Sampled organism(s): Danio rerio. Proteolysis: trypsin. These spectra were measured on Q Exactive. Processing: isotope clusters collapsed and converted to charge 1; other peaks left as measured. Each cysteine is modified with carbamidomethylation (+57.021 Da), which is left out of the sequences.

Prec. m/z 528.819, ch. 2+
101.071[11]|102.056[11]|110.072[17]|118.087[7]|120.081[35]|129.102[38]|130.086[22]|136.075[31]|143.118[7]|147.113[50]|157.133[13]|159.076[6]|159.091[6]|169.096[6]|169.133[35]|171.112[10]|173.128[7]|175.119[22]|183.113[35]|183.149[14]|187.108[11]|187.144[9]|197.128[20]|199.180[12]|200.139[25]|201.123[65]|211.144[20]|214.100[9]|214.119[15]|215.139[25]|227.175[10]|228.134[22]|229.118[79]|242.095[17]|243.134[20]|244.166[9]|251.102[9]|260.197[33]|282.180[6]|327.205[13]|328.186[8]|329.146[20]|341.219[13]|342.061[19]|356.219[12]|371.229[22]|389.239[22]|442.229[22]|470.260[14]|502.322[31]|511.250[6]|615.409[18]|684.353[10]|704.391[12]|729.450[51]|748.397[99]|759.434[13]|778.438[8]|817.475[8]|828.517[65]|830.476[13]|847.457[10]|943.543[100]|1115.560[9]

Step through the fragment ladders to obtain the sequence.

The 2+ precursor ion, m/z 528.819, has neutral mass 1055.623 Da.

y ladder (C-terminus first), start = water + proton (19.018):
y1 147.113: +128.095 = K
y2 260.197: +113.084 = L/I
y3 389.239: +129.042 = E
y4 502.322: +113.083 = L/I
y5 615.409: +113.087 = L/I
y6 729.450: +114.041 = N
y7 828.517: +99.067 = V
y8 943.543: +115.026 = D
Last y ion to MH+: 113.09 = L/I

b-ion ladder, read starting at the N-terminus, from a single proton (1.007):
b2 229.118: +228.111 = possibly D + L/I, or E + V, or M + P
b3 328.186: +99.068 = V
b4 442.229: +114.043 = N

Record: peptide IDVNLLELK, matched; mass 1055.623 Da, calculated. Telling L from I takes more than these masses.

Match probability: 0.99
Marked peaks: y1 = 147.113 | y2 = 260.197 | y3 = 389.239 | y4 = 502.322 | y5 = 615.409 | y6 = 729.450 | y7 = 828.517 | y8 = 943.543 | b2 = 229.118 | b3 = 328.186 | b4 = 442.229 | y1-H2O = 129.102 | y1-NH3 = 130.086 | y3-H2O = 371.229 | a2 = 201.123 | int LL-CO = 199.180 | int NL-CO = 200.139 | int VN = 214.119 | int LE-CO = 215.139 | int LL = 227.175 | int NL = 228.134 | int LE = 243.134 | int VNL = 327.205 | int DVN = 329.146 | int NLL = 341.219 | int LLE = 356.219 | int NLLE = 470.260 | imm E = 102.056